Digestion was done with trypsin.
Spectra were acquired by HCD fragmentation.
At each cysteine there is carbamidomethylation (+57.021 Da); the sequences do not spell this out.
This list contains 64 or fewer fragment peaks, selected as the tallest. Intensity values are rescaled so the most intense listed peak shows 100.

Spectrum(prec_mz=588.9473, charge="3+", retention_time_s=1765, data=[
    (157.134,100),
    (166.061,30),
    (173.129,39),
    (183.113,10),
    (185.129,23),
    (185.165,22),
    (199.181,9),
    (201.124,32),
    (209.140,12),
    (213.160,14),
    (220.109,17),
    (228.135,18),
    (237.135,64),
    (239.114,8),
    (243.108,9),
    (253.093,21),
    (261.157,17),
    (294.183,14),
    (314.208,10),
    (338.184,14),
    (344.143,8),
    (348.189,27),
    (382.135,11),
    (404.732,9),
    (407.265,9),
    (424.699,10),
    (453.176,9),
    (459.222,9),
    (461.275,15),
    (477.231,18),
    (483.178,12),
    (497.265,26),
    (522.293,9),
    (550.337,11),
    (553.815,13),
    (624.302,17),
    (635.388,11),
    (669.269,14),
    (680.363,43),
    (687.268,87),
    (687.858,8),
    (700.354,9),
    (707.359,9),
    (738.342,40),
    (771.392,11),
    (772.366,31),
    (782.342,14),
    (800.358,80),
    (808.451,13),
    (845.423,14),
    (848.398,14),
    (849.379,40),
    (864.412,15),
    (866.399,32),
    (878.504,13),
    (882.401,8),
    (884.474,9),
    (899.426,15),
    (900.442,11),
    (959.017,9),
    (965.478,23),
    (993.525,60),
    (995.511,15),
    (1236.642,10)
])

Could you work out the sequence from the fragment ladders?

Given a precursor m/z of 588.9473 and a charge of 3+, the neutral mass equals 1763.820 Da.

y ions in order from the C-terminus, measured from water plus a proton (19.018):
y2 261.157: +242.139 = a gap consistent with E + L/I, or K + N
y3 348.189: +87.032 = S
y4 477.231: +129.042 = E
y5 624.302: +147.071 = F
y6 738.342: +114.040 = N
y7 866.399: +128.057 = Q
y8 965.478: +99.079 = V
From the final y ion to the whole peptide (MH+): 799.35 = an unresolved gap

Take a proton (1.007) as the start and read the b series from the N-terminus:
b2 253.093: +252.086 = a gap consistent with D + H
b3 382.135: +129.042 = E
b4 483.178: +101.043 = T
b6 687.268: +204.090 = a gap consistent with F + G
b7 800.358: +113.090 = L/I
b8 899.426: +99.068 = V

Putting the steps together: (252.086 Da)ET(204.090 Da)LVQNFES(242.139 Da). This is not a full sequence. L = Leu or Ile.

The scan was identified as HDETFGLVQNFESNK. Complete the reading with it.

252.086: HD, 252.086 by calculation
204.090: FG, 204.090 by calculation
242.139: NK, 242.138 by calculation
The whole peptide comes to 1763.811 Da, against 1763.820 measured.

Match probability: 99%
Identified fragments:
261.16: y_2
348.19: y_3
477.23: y_4
239.11: y_4++
624.30: y_5
738.34: y_6
866.40: y_7
965.48: y_8
253.09: b_2
382.14: b_3
483.18: b_4
687.27: b_6
344.14: b_6++
800.36: b_7
899.43: b_8
459.22: y_4-H2O
848.40: y_7-H2O
849.38: y_7-NH3
424.70: y_7-H2O++
669.27: b_6-H2O
782.34: b_7-H2O
772.37: a_7
Further peaks fit a co-eluting peptide: VHTVLISTQHAEDIKYEQLK, charge 4, m/z 588.82; its peaks: b_2 237.14, b_3 338.18, b_5 550.34, y_5 680.36, y_6 808.45, y_10 1236.64